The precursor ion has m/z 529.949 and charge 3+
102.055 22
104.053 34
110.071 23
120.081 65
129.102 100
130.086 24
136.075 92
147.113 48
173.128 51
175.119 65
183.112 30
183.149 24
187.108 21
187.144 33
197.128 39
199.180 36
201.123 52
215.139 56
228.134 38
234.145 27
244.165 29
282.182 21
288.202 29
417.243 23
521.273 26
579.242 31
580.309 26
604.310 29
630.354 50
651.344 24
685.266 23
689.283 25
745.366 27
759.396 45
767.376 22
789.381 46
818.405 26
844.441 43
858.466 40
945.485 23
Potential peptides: {"AKESGVANAANLIDSK": 0.60}
What each peak is: 102.055 = imm(E), 129.102 = y1-H2O, 130.086 = y1-NH3, 147.113 = y1, 183.112 = b2-NH3, 234.145 = y2, 945.485 = y9

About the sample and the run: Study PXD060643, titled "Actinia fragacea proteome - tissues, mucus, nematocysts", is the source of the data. organism=Actinia fragacea. Sample details: material: nematocysts; extract: SDT buffer protein extract, trypsin digest. The protease used was trypsin. These spectra were measured on Q Exactive HF.